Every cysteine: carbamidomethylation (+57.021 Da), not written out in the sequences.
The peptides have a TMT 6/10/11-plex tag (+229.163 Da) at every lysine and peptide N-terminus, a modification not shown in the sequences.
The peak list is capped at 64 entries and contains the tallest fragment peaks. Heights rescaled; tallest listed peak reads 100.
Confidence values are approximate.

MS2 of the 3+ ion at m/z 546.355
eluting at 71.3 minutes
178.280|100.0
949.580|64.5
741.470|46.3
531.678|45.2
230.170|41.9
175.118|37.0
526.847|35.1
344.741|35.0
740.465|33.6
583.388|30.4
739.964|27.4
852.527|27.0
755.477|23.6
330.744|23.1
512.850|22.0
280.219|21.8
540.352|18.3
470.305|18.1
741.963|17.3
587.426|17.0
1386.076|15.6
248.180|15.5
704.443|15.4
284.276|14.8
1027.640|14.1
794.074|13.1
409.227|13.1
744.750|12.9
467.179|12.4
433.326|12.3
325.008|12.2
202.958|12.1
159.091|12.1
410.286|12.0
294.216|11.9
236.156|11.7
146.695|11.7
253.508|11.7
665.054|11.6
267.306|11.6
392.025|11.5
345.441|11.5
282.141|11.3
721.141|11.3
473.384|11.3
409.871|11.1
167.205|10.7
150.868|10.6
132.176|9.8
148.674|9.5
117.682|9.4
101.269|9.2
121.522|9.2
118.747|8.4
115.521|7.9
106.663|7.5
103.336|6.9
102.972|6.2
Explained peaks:
175.118	y1
230.170	cleaved tag
294.216	b1++
344.741	b2++
470.305	b5++
526.847	b6++
540.352	p-H2O+++
583.388	b7++
587.426	b1
755.477	y7
852.527	y8
949.580	y9
First choice: KTPPGILLPSR [confident]
Mods: only the fixed ones | Formula: C70[13C]8H135N17[15N]2O18 | Explained intensity: 32% | Bonds covered: 8 of 10 | Termini: one end was not made by the enzyme

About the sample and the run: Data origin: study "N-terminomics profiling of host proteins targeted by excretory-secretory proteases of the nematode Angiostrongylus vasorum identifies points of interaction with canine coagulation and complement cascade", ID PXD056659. The study covers Canis lupus familiaris and Angiostrongylus vasorum. Sample conditions: material: plasma (citrate); health: healthy; tmt channels: Angiostrongylus vasorum ESP-treated and PBS control, 5 dogs each; extract: post-polymer N-terminal peptides (TAILS). Digest: trypsin. How were the spectra acquired? On Orbitrap Fusion Lumos, using HCD.